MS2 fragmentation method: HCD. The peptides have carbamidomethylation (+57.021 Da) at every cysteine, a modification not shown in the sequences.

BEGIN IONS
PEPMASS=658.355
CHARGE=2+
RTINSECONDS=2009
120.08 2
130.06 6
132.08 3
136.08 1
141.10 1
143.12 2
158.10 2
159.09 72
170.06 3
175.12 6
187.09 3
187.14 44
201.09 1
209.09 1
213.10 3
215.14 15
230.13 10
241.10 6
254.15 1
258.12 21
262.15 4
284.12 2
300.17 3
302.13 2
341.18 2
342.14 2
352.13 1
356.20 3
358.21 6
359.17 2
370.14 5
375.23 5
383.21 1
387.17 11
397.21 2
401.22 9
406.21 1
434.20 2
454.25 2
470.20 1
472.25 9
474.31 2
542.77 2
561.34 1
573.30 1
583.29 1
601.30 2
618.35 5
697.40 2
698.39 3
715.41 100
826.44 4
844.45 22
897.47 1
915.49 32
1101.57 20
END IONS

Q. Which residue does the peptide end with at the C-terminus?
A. R, that is, arginine.

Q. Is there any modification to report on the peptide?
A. No.

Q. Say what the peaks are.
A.
  159.09 imm(W)
  175.12 y(1)+
  187.14 a(2)+
  201.09 int(AE)
  215.14 b(2)+
  230.13 int(WA-CO)
  258.12 int(WA)
  262.15 y(2)+
  284.12 int(EPG)
  300.17 int(LW)
  358.21 y(7)++
  375.23 y(3)+
  383.21 b(3)-H2O+
  387.17 int(WAE)
  401.22 b(3)+
  472.25 b(4)+
  474.31 y(4)+
  542.77 y(10)-NH3++
  573.30 a(5)+
  583.29 b(5)-H2O+
  601.30 b(5)+
  618.35 y(6)+
  697.40 y(7)-H2O+
  698.39 y(7)-NH3+
  715.41 y(7)+
  826.44 y(8)-H2O+
  844.45 y(8)+
  897.47 y(9)-H2O+
  915.49 y(9)+
  1101.57 y(10)+

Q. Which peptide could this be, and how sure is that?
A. TLWAEPGSVISR
Confidence: 99%

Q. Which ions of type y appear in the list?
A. y1, y2, y3, y4, y6, y7, y8, y9 and y10.

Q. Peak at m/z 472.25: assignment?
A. m/z 472.25 corresponds to b(4)+, i.e. the first 4 residues (TLWA), charge 1+.